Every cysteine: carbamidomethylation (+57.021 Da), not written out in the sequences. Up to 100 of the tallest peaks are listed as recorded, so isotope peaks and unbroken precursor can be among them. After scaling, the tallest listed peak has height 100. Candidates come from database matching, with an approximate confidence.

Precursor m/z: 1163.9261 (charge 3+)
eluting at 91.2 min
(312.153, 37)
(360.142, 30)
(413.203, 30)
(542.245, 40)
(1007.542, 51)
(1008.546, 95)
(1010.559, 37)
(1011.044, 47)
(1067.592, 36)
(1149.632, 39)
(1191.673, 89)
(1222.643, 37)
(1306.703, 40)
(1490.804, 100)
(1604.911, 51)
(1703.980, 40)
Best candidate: DTLTEEETQFYISETVLAIDAIHQLGFIHR
Estimated probability: 0.60
Could also be: other [0.40]
Observed mass: 3488.756 Da
Matched peaks:
- 1490.804: y13
- 1191.673: y10
- 1007.542: y8
- 1306.703: y11
- 542.245: b5-H2O
- 1010.559: y18 2+
- 312.153: b3-H2O
- 360.142: int TEE
- 413.203: b4-H2O

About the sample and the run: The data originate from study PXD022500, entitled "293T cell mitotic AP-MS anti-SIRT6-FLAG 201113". Sample organism: Homo sapiens. Sample conditions: strain: HEK293T; material: cells; treatment: paclitaxel (mitotic arrest); time: mitosis; medium: DMEM with 10% fetal bovine serum; extract: anti-FLAG immunoprecipitation, in-gel digest. enzyme=trypsin. Setup: Q Exactive HF, HCD.